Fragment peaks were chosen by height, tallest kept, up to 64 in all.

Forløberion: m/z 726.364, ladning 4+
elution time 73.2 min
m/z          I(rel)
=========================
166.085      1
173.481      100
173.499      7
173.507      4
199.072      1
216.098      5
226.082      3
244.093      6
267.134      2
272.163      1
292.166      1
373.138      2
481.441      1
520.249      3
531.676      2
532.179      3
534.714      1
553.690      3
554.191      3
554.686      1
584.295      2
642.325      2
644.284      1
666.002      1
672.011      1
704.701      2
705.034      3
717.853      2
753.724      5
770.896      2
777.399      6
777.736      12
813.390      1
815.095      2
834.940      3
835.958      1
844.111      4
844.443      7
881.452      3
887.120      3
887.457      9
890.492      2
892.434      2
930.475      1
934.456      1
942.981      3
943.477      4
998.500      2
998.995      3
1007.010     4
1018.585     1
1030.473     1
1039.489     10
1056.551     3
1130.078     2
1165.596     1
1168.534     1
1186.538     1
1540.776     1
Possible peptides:
- NEESLAFVQTDKPIYKPEQTVM[+31.9898]FR 80%
What each peak is: 777.736 = y(19)³⁺ 13C; 1039.489 = y(8); 887.457 = y(22)³⁺ 13C; 844.443 = y(21)³⁺ 13C; 777.399 = y(19)³⁺; 244.093 = b(2); 216.098 = a(2); 753.724 = y(18)³⁺; 1007.010 = y(16)²⁺; 943.477 = y(15)²⁺ 13C; 844.111 = y(21)³⁺; 705.034 = y(17)³⁺ 13C; 834.940 = y(13)²⁺; 887.120 = y(22)³⁺; 1056.551 = y(17)²⁺; 226.082 = b(2)-H2O; 520.249 = y(8)²⁺; 942.981 = y(15)²⁺; 998.995 = y(16)-NH3²⁺ 13C; 815.095 = y(20)³⁺; 770.896 = y(12)²⁺; 373.138 = b(3); 704.701 = y(17)³⁺; 584.295 = y(4); 1130.078 = y(18)²⁺; 998.500 = y(16)-NH3²⁺; 1165.596 = y(19)²⁺; 813.390 = y(6); 1540.776 = y(12); 644.284 = b(6); 934.456 = y(15)-NH3²⁺; 272.163 = int(SLA)

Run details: The biological source of the sample is Sus scrofa. Experimental condition: material: small intestinal submucosa; treatment: decellularized (commercial). Digestion protease: trypsin. Tandem mass spectra were obtained on Orbitrap Fusion.